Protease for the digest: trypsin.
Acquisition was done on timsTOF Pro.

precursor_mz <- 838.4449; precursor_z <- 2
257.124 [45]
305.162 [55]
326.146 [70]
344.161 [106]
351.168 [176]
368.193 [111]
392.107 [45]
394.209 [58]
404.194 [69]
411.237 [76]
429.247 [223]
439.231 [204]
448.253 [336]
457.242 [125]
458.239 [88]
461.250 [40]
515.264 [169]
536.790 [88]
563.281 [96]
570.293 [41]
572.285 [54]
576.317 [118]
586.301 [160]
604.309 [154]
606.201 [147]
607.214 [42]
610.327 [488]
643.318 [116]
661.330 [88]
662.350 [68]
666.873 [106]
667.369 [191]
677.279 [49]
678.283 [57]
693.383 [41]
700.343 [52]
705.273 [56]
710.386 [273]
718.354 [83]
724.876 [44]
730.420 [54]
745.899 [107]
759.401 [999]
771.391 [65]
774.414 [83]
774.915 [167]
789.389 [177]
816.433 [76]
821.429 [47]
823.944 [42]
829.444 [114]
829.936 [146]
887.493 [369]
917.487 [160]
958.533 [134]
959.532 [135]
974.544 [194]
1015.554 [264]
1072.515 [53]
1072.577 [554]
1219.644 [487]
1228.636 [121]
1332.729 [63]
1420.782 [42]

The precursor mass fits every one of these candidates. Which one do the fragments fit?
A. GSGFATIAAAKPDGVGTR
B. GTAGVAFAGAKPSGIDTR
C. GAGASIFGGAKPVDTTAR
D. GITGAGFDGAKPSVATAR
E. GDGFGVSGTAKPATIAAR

Answer: C

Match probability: 99%
Interpreted peaks: {"b4": 257.124, "b5-18": 326.146, "b5": 344.161, "a6": 429.247, "b6-18": 439.231, "y4": 448.253, "b6": 457.242, "y11^2": 536.790, "y5": 563.281, "a7": 576.317, "b7-18": 586.301, "b7": 604.309, "y12^2": 610.327, "b8-18": 643.318, "b8": 661.330, "y6": 662.350, "y13^2": 666.873, "b9-18": 700.343, "y14^2": 710.386, "b9": 718.354, "y15^2": 745.899, "y7": 759.401, "y16^2": 774.414, "b10": 789.389, "parent-18^2": 829.444, "parent-17^2": 829.936, "y8": 887.493, "b11": 917.487, "y9": 958.533, "y9 13C": 959.532, "y10": 1015.554, "y11": 1072.577, "y12": 1219.644, "b14": 1228.636, "y13": 1332.729}